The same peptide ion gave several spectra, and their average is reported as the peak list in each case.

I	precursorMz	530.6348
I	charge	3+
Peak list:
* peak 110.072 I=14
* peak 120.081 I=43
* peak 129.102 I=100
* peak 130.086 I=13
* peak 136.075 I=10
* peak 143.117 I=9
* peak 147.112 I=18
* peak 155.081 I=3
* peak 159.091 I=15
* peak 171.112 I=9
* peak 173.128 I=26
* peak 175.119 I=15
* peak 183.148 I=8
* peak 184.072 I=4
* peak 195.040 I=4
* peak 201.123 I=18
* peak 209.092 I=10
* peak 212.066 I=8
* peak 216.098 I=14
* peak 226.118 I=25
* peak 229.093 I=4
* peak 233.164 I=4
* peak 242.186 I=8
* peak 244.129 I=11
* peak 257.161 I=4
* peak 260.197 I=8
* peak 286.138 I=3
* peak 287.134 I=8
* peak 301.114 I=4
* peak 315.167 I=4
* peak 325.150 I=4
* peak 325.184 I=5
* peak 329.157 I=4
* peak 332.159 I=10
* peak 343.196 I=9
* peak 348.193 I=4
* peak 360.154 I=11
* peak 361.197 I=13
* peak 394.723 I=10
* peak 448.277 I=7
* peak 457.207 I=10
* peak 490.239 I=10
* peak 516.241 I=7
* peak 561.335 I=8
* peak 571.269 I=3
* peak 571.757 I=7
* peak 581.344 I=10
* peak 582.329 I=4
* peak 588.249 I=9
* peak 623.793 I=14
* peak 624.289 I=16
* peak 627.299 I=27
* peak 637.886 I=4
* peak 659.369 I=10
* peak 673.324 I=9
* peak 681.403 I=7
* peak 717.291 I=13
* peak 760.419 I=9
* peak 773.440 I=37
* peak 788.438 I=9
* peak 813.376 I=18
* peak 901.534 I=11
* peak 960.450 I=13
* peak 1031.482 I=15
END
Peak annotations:
m/z 147.112: y1 +K
m/z 260.197: y2 +L
m/z 448.277: y4 +ST
m/z 773.440: y7 +PLD
m/z 901.534: y8 +K
m/z 581.344: y10²⁺ +FI
m/z 637.886: y11²⁺ +L
m/z 681.403: y12²⁺ +S
m/z 229.093: b2 +NN
m/z 129.102: y1-H2O
m/z 130.086: y1-NH3
m/z 242.186: y2-H2O
m/z 659.369: y6-NH3
m/z 212.066: b2-NH3
m/z 315.167: NSL internal
m/z 348.193: SLF internal
m/z 120.081: imm. F
What it could be: {"NNSLFIKPLDSTLK": "99%"}
Modifications: none
Molecular formula: C72H120N18O22
Calculated mass: 1588.8825 Da
Matched intensity: 38%
Source protein: Intermembrane phospholipid transporter YhdP (yhdP, P46474)
Residues the ladder does not order: F5-I6, P8-D10, S11-T12

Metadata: The sample is from Escherichia coli. Fragmentation = HCD.